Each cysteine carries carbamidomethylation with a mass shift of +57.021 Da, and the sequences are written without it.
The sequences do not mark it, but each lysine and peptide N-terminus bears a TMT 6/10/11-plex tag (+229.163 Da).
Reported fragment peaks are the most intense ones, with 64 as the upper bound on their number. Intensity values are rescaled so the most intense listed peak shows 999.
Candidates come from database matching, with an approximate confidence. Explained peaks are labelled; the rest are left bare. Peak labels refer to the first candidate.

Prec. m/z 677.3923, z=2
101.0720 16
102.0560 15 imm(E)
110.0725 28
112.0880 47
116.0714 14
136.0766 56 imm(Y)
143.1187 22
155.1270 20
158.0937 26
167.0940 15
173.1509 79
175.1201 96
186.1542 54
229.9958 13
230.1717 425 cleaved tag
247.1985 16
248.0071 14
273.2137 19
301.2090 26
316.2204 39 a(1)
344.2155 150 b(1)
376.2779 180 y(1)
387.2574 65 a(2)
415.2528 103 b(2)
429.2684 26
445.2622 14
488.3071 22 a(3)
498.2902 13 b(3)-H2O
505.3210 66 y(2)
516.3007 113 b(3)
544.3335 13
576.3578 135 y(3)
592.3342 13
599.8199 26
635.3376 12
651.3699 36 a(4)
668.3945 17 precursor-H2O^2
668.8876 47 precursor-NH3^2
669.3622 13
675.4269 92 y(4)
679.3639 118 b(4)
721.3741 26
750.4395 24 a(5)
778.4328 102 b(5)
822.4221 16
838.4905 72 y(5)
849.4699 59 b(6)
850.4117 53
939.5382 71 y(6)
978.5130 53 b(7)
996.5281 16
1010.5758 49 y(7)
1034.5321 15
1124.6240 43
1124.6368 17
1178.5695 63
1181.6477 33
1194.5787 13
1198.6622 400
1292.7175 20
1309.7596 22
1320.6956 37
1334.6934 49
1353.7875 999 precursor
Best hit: NATYVAEK - 99%
Formula: C55[13C]8H102N12[15N]2O18
Calculated mass: 1352.7706 Da
Share of listed intensity explained: 68%
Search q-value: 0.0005
Protein: LysR family transcriptional regulator (phcA, Q0K702)
Species: Cupriavidus necator
Neutral mass: 1352.770 Da
Residues whose order the peaks leave open: none

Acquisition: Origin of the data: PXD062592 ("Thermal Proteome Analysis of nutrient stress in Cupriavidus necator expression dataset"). Source species: Cupriavidus necator H16. Experimental condition: strain: H16; material: cells. Protein digestion was performed with trypsin. What were the spectra measured on? Q Exactive. Multiply charged fragments may be listed at their singly charged m/z, since the data were charge-deconvoluted.